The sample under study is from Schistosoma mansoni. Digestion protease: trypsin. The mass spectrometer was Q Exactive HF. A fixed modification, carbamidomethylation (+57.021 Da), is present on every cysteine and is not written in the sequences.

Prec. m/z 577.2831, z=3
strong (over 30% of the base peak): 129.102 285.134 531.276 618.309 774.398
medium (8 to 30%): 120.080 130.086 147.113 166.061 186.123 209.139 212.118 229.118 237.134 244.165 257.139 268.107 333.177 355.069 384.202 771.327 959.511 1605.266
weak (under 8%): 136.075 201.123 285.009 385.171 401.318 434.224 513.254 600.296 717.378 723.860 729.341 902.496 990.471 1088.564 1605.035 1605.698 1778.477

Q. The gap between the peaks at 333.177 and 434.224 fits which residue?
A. The gap is 101.047, which matches threonine (T), residue mass 101.048.

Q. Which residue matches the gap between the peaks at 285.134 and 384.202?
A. The gap comes to 99.068. The residue that fits is valine (V), residue mass 99.068.

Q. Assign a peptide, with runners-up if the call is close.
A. FHVEEEGKGVSPTGEK - 0.99

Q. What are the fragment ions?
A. 120.08 imm. F, 129.10 y(1)-H2O, 130.09 y(1)-NH3, 147.11 y(1), 186.12 internal-GK, 201.12 internal-VE-CO, 209.14 internal-HV-CO, 229.12 internal-VE, 237.13 internal-HV, 257.14 a(2), 285.13 b(2), 333.18 y(3), 384.20 b(3), 385.17 internal-PTGE, 434.22 y(4), 531.28 y(5), 618.31 y(6), 717.38 y(7), 771.33 b(6), 774.40 y(8), 902.50 y(9), 959.51 y(10), 1088.56 y(11)

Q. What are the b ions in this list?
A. b2, b3 and b6.

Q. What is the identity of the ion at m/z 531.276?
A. Peak at m/z 531.276, assigned y(5): the last 5 residues (PTGEK), charge 1+.

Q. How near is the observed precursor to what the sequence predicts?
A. -2.5 ppm, based on a calculated m/z of 577.2846.